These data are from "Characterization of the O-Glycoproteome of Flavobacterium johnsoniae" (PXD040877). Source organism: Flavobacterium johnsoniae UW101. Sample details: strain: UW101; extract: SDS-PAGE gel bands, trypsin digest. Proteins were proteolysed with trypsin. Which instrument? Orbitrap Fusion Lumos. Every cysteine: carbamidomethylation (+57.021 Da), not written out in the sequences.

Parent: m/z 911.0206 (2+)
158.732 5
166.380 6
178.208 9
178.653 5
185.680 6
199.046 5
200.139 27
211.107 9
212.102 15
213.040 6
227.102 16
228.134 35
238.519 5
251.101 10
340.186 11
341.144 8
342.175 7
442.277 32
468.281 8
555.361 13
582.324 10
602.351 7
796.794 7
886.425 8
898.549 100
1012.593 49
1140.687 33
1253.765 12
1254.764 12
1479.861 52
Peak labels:
442.277,y4
555.361,y5 +I
898.549,y8 +PFV
1012.593,y9 +N
1140.687,y10 +K
1253.765,y11 +L
1479.861,y13 +PE
228.134,b2 +NL
342.175,b3 +N
211.107,b2-NH3
200.139,a2
212.102,internal NP
227.102,internal PE
340.186,internal PEL
341.144,internal NPE
468.281,internal PELK
582.324,internal PELKN
1254.764,y11 isotope
Sequence: NLNPELKNPFVIPGIR (confidence 0.99)
Modified residues: none | Formula: C84H137N23O22 | Monoisotopic mass: 1820.0309 Da | Precursor mass error: -2.3 ppm | Intensity explained: 85% | Bond coverage: 8 of 15 | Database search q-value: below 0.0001 | Source protein: Chromosomal replication initiator protein DnaA (dnaA, A5FP28) | Residues: 116-131 | Measured neutral mass: 1820.027 Da | Order taken from the database: N1-L2, P4-E5, P9-V11, P13-R16